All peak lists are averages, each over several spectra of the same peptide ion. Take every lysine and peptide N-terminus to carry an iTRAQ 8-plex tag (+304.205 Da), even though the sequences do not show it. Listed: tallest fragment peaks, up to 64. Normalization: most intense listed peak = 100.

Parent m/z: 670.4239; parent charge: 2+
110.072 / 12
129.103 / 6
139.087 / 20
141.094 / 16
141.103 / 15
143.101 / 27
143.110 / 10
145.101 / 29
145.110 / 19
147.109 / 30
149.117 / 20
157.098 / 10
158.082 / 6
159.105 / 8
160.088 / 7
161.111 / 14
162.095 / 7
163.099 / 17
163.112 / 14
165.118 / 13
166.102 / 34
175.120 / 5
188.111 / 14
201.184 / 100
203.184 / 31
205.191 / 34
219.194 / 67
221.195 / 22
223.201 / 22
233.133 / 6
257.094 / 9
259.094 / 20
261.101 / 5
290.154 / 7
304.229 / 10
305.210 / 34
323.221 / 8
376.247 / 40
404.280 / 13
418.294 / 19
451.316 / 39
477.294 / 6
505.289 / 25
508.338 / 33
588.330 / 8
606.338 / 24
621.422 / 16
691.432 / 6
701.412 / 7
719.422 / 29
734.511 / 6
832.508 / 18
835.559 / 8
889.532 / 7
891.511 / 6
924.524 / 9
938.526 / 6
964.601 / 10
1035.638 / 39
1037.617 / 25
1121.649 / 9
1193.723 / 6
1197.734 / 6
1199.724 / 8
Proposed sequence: AETLIGK (0.99)
PTMs: only the fixed ones
Chemical formula: C46[13C]14H106N14[15N]2O17
Theoretical neutral mass: 1338.8332 Da
Explained intensity: 27%
Source protein: N-ethylmaleimide reductase (nemA, P77258)
Location: 309-315
Taxon: Escherichia coli
Order not fixed by the main ion series: none
Peak assignments: 451.316 = y1 | 508.338 = y2 | 621.422 = y3 | 734.511 = y4 | 835.559 = y5 | 964.601 = y6 | 376.247 = b1 | 505.289 = b2 | 606.338 = b3 | 719.422 = b4 | 832.508 = b5 | 889.532 = b6 | 588.330 = b3-H2O | 701.412 = b4-H2O | 477.294 = a2 | 691.432 = a4 | 305.210 = intact tag

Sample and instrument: The sample comes from Escherichia coli. For these spectra the fragmentation method was HCD.